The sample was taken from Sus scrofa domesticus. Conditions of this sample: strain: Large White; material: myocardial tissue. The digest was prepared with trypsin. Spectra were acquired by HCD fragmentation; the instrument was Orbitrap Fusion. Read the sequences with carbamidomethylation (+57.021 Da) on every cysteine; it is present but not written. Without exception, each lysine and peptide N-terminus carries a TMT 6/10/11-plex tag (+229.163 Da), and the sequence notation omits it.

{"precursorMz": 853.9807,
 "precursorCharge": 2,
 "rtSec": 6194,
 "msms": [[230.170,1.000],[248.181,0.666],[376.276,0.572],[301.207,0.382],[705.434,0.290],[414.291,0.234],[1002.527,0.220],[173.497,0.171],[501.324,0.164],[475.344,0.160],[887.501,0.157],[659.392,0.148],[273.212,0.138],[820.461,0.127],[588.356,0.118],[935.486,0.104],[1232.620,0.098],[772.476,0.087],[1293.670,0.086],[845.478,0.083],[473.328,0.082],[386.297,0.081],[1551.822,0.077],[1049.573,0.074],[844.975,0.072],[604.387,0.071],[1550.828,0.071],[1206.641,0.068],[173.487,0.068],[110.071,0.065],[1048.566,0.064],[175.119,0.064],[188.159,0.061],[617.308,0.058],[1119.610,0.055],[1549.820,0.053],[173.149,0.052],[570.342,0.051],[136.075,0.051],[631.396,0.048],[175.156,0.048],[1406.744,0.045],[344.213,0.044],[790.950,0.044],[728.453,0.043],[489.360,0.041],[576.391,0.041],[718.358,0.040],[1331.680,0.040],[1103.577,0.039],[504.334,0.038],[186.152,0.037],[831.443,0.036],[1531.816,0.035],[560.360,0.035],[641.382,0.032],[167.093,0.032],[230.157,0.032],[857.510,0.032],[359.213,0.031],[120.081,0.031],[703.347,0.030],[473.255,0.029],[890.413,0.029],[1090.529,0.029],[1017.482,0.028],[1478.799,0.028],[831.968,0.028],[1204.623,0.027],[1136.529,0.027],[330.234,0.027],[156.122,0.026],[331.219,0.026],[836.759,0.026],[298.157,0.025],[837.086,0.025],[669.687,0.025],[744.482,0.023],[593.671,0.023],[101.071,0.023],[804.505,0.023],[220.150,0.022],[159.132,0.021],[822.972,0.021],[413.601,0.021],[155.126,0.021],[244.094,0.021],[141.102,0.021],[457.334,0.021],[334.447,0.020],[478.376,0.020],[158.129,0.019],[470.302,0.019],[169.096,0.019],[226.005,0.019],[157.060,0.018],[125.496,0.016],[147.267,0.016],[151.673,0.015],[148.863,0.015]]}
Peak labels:
whole tag: 230.170
a1: 273.212
b1: 301.207
y1: 376.276
a2: 386.297
b2: 414.291
y2-H2O: 457.334
a3: 473.328
y2: 475.344
b3: 501.324
a4: 560.360
b4-H2O: 570.342
b4: 588.356
y3: 604.387
a5: 631.396
b5-H2O: 641.382
b5: 659.392
y4: 705.434
a6: 744.482
b6: 772.476
y5: 820.461
parent-H2O²⁺: 844.975
parent-H2O²⁺ iso1: 845.478
b7: 887.501
y6: 935.486
b8: 1002.527
y7: 1048.566
y7 iso1: 1049.573
b9: 1103.577
y8: 1119.610
a10: 1204.623
y9: 1206.641
b10: 1232.620
y10: 1293.670
b11: 1331.680
y11: 1406.744
Best match: ALSSALDDTEVK
Assignment confidence: confident, 99%
Alternatives: nothing close
Chemical formula: C68[13C]8H129N15[15N]2O26
Precursor error: -2.1 ppm
Intensity explained: 64%
Bonds covered: 11 of 11